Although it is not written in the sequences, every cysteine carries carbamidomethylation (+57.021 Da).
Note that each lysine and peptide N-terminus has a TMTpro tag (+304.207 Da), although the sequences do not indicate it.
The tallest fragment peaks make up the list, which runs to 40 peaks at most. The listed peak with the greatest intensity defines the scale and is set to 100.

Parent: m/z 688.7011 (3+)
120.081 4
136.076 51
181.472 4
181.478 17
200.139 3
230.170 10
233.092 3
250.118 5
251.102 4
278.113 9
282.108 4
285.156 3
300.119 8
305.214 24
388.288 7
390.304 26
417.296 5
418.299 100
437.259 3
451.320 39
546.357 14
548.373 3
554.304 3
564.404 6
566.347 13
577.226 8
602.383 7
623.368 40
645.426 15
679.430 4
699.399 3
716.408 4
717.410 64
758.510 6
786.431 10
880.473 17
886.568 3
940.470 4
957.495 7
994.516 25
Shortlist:
1. IPSDYNLGNYGDK [0.99]
Mods: only the fixed ones
Molecular formula: C80[13C]14H144N18[15N]4O29
Theoretical neutral mass: 2063.0821 Da
Error: -0.3 ppm
Backbone bonds with an ion: 10 of 12
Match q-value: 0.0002
Neutral mass: 2063.081 Da
Residues the ladder does not order: P2-S3, G8-N9
Assigned peaks:
| m/z | ion |
|---|---|
| 418.30 | b1 |
| 717.41 | b4 |
| 136.08 | Y immonium |
| 623.37 | y3 |
| 451.32 | y1 |
| 390.30 | a1 |
| 994.52 | b6 |
| 305.21 | whole tag |
| 880.47 | b5 |
| 566.35 | y2 |
| 786.43 | y4 |
| 278.11 | int(YN) |
| 300.12 | int(PSD) |
| 577.23 | int(PSDYN) |
| 602.38 | b3 |
| 957.50 | y6 |
| 250.12 | int(YN-CO) |
| 940.47 | y6-NH3 |
| 282.11 | int(PSD-H2O) |
| 285.16 | int(NLG) |
| 699.40 | b4-H2O |
Likely interfering peptide: IQVLQQQNEDLK, 3+, precursor 688.74. Ions: b2 546.36, y2 564.40, b3 645.43, y3 679.43, b4 758.51, b5 886.57

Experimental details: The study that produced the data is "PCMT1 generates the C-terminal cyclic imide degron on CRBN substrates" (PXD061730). Species in the dataset: Homo sapiens and Mus musculus. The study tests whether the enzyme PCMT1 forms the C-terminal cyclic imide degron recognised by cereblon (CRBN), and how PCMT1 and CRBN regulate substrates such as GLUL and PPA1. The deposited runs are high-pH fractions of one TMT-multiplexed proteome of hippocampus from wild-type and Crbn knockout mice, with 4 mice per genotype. Protein digestion was performed with trypsin. MS/MS on Orbitrap Eclipse, fragmentation by HCD.